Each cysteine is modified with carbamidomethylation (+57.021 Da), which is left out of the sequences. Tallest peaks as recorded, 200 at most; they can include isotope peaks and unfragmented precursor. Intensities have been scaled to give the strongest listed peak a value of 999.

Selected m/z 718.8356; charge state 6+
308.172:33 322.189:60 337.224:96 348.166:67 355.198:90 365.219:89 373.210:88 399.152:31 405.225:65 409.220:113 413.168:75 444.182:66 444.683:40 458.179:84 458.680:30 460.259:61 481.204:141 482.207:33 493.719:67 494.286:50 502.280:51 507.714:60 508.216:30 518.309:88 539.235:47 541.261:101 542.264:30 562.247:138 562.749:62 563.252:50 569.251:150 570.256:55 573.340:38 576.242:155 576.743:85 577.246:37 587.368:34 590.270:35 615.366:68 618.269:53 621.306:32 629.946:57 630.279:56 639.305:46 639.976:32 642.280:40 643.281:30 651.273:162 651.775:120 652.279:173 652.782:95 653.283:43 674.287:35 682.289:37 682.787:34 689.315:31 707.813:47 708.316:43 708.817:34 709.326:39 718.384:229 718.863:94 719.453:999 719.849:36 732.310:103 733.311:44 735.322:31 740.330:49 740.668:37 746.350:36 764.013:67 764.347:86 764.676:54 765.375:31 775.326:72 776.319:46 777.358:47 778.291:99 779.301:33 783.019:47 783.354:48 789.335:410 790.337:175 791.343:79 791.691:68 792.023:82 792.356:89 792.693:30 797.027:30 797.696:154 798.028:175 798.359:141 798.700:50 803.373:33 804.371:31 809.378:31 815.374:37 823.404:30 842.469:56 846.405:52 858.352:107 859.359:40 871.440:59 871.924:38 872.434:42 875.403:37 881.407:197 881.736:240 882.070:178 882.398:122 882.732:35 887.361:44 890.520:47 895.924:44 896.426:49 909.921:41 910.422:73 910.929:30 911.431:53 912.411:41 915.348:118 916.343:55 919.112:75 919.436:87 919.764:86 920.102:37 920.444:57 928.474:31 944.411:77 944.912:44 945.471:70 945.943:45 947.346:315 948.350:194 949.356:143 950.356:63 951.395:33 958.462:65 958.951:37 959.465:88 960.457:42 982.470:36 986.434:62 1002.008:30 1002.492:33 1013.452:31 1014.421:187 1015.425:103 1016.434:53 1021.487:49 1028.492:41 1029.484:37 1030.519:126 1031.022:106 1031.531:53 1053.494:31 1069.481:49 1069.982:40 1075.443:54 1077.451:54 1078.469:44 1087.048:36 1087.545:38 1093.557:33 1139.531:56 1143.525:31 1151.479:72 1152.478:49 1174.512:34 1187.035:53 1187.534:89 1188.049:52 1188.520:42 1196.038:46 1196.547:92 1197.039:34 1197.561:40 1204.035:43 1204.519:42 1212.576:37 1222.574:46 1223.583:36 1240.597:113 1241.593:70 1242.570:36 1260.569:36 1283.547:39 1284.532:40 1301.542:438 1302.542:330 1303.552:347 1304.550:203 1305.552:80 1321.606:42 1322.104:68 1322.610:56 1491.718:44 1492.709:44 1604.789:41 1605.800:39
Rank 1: HVEDHCHVHPDADGYRPPVATPPGIHIPEKCGYCSFR
Confidence in the match: very strong, 99%
Theoretical neutral mass: 4306.9636 Da
Intensity explained: 44%
Bonds covered: 20 of 36
Order not fixed by the main ion series: H1-D4, P10-D11, A12-D13, G14-V19, P22-G24, H26-I27, P28-E29, K30-C31, F36-R37
Ions assigned:
789.335	y6
1303.552	y10
881.736	b24^3 13C
1304.550	y10 13C
881.407	b24^3
1014.421	b8
882.070	b24^3 13C2
798.028	b21^3 13C
790.337	y6 13C
652.279	y10^2
576.242	b9^2
797.696	b21^3
569.251	y4
481.204	b4
798.359	b21^3 13C2
882.398	b24^3 13C3
915.348	b7
409.220	y3
732.310	y5
1015.425	b8 13C
778.291	b6
652.782	y10^2 13C
1196.547	b21^2 13C
355.198	internal PEK
365.219	internal PPVA
1187.534	b21-17^2
518.309	internal PGIHI
959.465	y16^2
764.347	b20^3 13C
576.743	b9^2 13C
458.179	b7^2
1305.552	y10 13C2
791.343	y6 13C2
919.112	b25^3
775.326	b13^2
1151.479	b9
615.366	internal PPGIHI
1322.104	b24^2 13C
764.013	b20^3
348.166	b3-18
405.225	internal PGIH
322.189	y2
507.714	b8^2
1322.610	b24^2 13C2
570.256	y4 13C
916.343	b7 13C
1077.451	y8
764.676	b20^3 13C2
618.269	b5
1016.434	b8 13C2
1187.035	b21-18^2
502.280	internal PPGIH
798.700	b21^3 13C3
740.330	b19^3
1152.478	b9 13C
777.358	y12^2
539.235	y8^2
1196.038	b21^2
887.361	a7
733.311	y5 13C
653.283	y10^2 13C2
1321.606	b24^2
682.289	b11^2
577.246	b9^2 13C2
740.668	b19^3 13C
982.470	y26^3
590.270	a5
682.787	b11^2 13C
1197.039	b21^2 13C2
779.301	b6 13C
308.172	internal GIH
482.207	b4 13C
1002.492	b27^3
639.976	y16^3
399.152	internal PDAD
508.216	b8^2 13C
458.680	b7^2 13C

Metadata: The sample material stems from Trichuris suis. SDS-PAGE band excised, reduced, alkylated, in-gel trypsin digestion; nano-LC on Acclaim PepMap C18 (25 cm) with acetonitrile/formic acid gradient; Q Exactive HF Orbitrap, positive mode, top-10 HCD data-dependent acquisition. Cleaved with trypsin.